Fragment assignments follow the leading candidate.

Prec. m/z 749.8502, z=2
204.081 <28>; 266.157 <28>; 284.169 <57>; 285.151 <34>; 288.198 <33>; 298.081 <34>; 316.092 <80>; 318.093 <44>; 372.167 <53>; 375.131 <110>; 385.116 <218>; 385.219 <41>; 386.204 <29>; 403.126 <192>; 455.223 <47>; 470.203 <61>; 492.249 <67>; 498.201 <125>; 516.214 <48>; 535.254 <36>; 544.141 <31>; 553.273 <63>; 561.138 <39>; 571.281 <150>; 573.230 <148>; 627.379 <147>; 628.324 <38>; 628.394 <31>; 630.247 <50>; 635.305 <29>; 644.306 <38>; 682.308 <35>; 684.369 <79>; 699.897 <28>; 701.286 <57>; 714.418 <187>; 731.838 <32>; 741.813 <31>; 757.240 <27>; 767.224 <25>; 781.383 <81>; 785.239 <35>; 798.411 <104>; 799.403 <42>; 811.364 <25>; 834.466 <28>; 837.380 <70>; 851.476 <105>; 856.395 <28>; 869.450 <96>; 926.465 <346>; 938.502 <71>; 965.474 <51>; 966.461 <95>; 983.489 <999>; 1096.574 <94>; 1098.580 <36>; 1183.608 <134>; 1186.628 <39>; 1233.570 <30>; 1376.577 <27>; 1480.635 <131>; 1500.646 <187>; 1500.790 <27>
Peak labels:
* 983.49 = y10
* 926.47 = y9
* 385.12 = b4-H2O
* 403.13 = b4
* 571.28 = y5
* 573.23 = b6
* 1183.61 = y12
* 498.20 = b5-H2O
* 375.13 = a4
* 798.41 = y7
* 869.45 = y8
* 966.46 = y10-NH3
* 1096.57 = y11
* 781.38 = y7-NH3
* 316.09 = b3
* 684.37 = y6
* 492.25 = y10 2+
* 553.27 = y5-H2O
* 701.29 = b8
* 284.17 = y2
* 965.47 = y10-H2O
* 630.25 = b7
* 516.21 = b5
* 455.22 = y9-NH3 2+
* 385.22 = y3
* 298.08 = b3-H2O
Possible sequences:
- C(+39.99)TASLGGANLGETHK, probability 0.70
Measured neutral mass: 1497.686 Da

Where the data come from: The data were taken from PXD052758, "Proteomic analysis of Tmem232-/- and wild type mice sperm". Species: Mus musculus. Sample conditions: material: sperm from caudal epididymis; time: 8 weeks old; multiplexed genotypes: Tmem232 knockout and wild type. Proteolysis: trypsin. Tandem mass spectra were obtained on timsTOF Pro. Fragments with a clear isotope pattern were recalculated as singly charged ions.